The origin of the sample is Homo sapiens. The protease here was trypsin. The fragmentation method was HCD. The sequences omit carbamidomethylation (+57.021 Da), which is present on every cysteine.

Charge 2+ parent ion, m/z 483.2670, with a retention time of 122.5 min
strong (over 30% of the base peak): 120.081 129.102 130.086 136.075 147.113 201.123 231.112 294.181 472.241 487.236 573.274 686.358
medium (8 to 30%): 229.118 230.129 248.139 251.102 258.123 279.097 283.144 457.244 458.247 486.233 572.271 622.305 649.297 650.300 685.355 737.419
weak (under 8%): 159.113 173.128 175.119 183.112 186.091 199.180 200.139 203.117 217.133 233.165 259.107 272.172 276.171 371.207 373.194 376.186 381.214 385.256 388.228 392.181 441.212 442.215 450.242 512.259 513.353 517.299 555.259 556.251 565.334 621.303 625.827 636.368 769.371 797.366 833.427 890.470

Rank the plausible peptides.
DITAALFSK
Confidence: probable
Close rivals: DITAALSFK (unlikely)
The order of two neighbouring residues is in doubt.

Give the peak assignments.
120.081 imm(F), 147.113 y1, 129.102 y1-H2O, 130.086 y1-NH3, 472.241 b5, 201.123 a2, 229.118 b2, 737.419 y7, 381.214 y3, 565.334 y5, 636.368 y6

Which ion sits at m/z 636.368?
m/z 636.368 corresponds to y6, i.e. the last 6 residues (AALFSK), charge 1+.

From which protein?
WD and tetratricopeptide repeats protein 1 (WDTC1, Q8N5D0), residues 478 to 486.

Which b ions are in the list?
b2 and b5.

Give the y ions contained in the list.
y1, y3, y5, y6 and y7.